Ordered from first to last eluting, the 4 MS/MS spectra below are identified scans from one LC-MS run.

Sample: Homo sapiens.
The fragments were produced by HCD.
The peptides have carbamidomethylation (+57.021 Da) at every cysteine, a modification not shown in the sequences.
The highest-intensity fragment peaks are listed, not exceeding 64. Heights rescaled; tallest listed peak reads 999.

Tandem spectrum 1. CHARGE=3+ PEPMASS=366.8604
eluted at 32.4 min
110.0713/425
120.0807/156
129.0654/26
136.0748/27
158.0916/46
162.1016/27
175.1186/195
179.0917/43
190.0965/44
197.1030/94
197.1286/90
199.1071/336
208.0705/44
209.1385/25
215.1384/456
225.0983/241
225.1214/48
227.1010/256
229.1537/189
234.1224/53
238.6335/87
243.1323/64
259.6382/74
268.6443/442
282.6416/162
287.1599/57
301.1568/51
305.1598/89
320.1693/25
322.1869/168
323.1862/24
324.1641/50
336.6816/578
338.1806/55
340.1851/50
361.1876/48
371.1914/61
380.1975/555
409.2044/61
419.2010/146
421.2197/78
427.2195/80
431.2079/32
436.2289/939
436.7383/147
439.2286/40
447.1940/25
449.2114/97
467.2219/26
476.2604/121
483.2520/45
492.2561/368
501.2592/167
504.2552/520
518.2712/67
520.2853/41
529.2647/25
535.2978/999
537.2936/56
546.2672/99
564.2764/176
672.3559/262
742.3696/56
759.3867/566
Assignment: PEISHVNFR (prob. 99%)
PTMs: none | Elemental formula: C49H75N15O14 | Residues the ladder does not order: none
Marked peaks: 175.1186 y(1), 322.1869 y(2), 436.2289 y(3), 535.2978 y(4), 672.3559 y(5), 336.6816 y(5)++, 759.3867 y(6), 380.1975 y(6)++, 436.7383 y(7)++, 501.2592 y(8)++, 227.1010 b(2), 340.1851 b(3), 427.2195 b(4), 564.2764 b(5), 282.6416 b(5)++, 158.0916 y(1)-NH3, 305.1598 y(2)-NH3, 419.2010 y(3)-NH3, 518.2712 y(4)-NH3, 259.6382 y(4)-NH3++, 371.1914 y(6)-H2O++, 492.2561 y(8)-H2O++, 409.2044 b(4)-H2O, 546.2672 b(5)-H2O, 199.1071 a(2), 361.1876 parent-NH3+++, 197.1030 int. SH-CO, 215.1384 int. EI-CO, 225.0983 int. SH, 225.1214 int. EI-H2O, 243.1323 int. EI, 320.1693 int. ISH-H2O, 324.1641 int. SHV, 338.1806 int. ISH, 467.2219 int. EISH, 110.0713 imm H, 120.0807 imm F

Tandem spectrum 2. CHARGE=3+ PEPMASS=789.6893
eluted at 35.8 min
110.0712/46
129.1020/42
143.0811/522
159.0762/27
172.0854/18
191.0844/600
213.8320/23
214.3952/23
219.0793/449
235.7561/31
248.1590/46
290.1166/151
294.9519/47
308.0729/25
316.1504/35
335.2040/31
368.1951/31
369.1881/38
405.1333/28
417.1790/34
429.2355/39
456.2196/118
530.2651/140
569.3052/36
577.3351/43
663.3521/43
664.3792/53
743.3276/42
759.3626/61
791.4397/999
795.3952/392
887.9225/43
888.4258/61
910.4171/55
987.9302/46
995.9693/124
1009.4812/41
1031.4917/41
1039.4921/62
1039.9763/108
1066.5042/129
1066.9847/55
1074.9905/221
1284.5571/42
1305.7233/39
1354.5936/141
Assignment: SMASSETQLGNHDVDPEISHVN (prob. 90%)
PTMs: none | Elemental formula: C96H151N29O39S | Residues the ladder does not order: S1-M2, S5-E6, T7-D13, P16-E17, H20-N22
Marked peaks: 369.1881 y(3), 456.2196 y(4), 569.3052 y(5), 795.3952 y(7), 910.4171 y(8), 1009.4812 y(9), 887.9225 y(16)++, 995.9693 y(18)++, 1074.9905 y(20)++, 219.0793 b(2), 290.1166 b(3), 191.0844 a(2), 159.0762 int. AS, 110.0712 imm H, 888.4258 y(16)++ iso1

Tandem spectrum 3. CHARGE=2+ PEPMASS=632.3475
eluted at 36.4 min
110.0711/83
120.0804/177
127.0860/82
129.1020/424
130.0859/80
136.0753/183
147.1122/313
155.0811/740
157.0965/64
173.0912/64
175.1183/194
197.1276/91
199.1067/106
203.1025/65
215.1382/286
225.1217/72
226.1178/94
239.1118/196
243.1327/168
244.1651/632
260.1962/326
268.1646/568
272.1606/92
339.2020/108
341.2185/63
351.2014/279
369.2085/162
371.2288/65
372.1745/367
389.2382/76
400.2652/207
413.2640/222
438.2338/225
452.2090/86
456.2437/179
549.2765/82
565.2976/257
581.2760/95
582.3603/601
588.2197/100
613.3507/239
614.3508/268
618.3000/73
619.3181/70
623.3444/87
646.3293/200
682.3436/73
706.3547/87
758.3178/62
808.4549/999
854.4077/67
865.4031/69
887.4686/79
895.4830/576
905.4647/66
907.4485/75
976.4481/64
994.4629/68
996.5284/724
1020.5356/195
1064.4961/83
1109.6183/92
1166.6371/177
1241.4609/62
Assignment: PGLTSPEPQLPK (prob. 99%)
PTMs: none | Elemental formula: C57H94N14O18 | Residues the ladder does not order: P6-E7, P8-Q9
Marked peaks: 147.1122 y(1), 244.1651 y(2), 582.3603 y(5), 808.4549 y(7), 895.4830 y(8), 996.5284 y(9), 1109.6183 y(10), 1166.6371 y(11), 155.0811 b(2), 268.1646 b(3), 369.2085 b(4), 456.2437 b(5), 682.3436 b(7), 907.4485 b(9), 1020.5356 b(10), 129.1020 y(1)-H2O, 130.0859 y(1)-NH3, 351.2014 b(4)-H2O, 438.2338 b(5)-H2O, 127.0860 a(2), 341.2185 a(4), 623.3444 parent-H2O++, 197.1276 int. LT-H2O, 215.1382 int. LT, 226.1178 int. PQ, 272.1606 int. GLT, 339.2020 int. PQL, 452.2090 int. PEPQ, 565.2976 int. PEPQL

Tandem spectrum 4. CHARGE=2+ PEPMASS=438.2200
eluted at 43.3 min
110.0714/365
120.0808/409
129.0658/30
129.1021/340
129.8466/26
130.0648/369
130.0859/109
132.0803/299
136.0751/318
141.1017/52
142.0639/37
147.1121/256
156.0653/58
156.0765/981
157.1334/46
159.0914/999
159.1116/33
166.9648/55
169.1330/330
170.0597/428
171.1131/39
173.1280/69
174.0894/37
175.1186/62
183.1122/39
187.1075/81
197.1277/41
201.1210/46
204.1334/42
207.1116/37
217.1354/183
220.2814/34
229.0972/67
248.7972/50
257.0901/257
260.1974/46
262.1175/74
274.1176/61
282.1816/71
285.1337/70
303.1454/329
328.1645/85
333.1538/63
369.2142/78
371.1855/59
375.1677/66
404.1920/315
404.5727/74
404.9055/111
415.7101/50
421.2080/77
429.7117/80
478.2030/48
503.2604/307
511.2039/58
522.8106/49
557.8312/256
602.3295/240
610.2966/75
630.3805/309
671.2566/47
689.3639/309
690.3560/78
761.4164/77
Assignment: WSVVTFH (prob. 90%)
PTMs: none | Elemental formula: C43H58N10O10 | Residues the ladder does not order: none
Marked peaks: 156.0765 y(1), 303.1454 y(2), 404.1920 y(3), 503.2604 y(4), 602.3295 y(5), 689.3639 y(6), 274.1176 b(2), 285.1337 y(2)-H2O, 429.7117 parent-NH3++, 159.1116 int. SV-CO, 173.1280 int. VT-CO, 183.1122 int. VT-H2O, 187.1075 int. SV, 201.1210 int. VT, 110.0714 imm H, 120.0808 imm F, 159.0914 imm W